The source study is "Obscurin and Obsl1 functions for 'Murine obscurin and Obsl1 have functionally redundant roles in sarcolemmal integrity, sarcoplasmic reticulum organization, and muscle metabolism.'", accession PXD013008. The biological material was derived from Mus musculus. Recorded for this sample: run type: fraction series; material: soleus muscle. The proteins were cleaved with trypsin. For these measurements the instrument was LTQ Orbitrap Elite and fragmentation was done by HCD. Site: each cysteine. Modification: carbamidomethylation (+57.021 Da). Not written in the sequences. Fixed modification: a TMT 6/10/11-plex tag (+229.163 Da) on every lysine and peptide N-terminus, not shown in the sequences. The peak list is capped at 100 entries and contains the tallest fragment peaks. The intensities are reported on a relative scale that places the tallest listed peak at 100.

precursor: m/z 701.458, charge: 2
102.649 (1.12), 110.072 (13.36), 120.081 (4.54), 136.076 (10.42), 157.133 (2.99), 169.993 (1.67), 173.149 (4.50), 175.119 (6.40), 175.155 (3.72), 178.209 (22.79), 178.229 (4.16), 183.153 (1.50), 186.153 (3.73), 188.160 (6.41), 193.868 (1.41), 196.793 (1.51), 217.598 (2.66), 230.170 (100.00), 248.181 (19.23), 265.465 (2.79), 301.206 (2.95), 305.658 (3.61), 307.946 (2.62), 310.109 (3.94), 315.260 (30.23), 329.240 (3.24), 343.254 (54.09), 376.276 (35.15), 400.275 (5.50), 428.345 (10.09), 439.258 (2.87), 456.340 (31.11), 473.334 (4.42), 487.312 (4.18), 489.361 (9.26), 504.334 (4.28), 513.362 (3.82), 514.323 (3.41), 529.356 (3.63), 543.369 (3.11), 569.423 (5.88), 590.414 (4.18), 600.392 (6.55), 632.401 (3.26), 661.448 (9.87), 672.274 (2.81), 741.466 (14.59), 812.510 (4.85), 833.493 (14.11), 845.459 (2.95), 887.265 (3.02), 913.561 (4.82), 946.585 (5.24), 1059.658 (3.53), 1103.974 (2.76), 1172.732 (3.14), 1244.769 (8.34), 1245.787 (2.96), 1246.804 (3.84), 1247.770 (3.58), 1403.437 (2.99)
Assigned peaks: 230.170 (whole tag), 343.254 (b1), 376.276 (y1), 456.340 (b2), 315.260 (a1), 741.466 (b5), 833.493 (y6), 428.345 (a2), 661.448 (y4), 489.361 (y2), 569.423 (b3), 946.585 (y7), 812.510 (b6), 913.561 (b7), 590.414 (y3), 1059.658 (y8)
Assignment: LIIGDATLK
Assignment confidence: 99%
Lower-ranked matches: n/a
PTMs: only the fixed ones
Elemental formula: C59[13C]8H118N12[15N]2O17
Theoretical neutral mass: 1400.9008 Da
Share of listed intensity explained: 61%
Bond coverage: 7 of 8
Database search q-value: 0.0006
Protein: Dolichyl-diphosphooligosaccharide--protein glycosyltransferase subunit 2 (Rpn2, Q9DBG6)
Protein positions: 483-491
Observed mass: 1400.901 Da
Cleavage: one end was not made by the enzyme
Order not fixed by the main ion series: G4-D5